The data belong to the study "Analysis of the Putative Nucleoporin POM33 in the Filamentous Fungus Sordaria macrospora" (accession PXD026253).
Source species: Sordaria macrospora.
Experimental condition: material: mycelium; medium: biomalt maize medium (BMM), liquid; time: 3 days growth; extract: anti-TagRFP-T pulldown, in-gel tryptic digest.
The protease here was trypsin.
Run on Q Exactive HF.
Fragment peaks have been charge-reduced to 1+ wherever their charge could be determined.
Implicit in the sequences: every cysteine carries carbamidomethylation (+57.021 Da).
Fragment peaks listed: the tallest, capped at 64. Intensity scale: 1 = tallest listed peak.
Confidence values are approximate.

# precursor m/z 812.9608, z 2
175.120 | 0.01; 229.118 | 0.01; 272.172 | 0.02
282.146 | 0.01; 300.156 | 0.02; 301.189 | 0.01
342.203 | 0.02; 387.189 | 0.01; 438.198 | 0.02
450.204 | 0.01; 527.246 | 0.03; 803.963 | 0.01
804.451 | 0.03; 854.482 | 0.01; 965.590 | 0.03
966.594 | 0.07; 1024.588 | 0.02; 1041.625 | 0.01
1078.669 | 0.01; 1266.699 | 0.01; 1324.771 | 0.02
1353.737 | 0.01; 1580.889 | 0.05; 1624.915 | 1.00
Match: (+27.99)-TVLNQGLTTQLRPR (very low, 35%); something else (medium, 65%)
Measured neutral mass: 1623.907 Da
Assignments: 175.12 y1 | 272.17 y2 | 1041.63 y9 | 229.12 b2 | 342.20 b3 | 1353.74 b12 | 854.48 y7-NH3 | 966.59 y8-H2O | 1024.59 y9-NH3 | 1266.70 y11-NH3 | 803.96 p-H2O²⁺ | 804.45 p-NH3²⁺ | 1624.92 p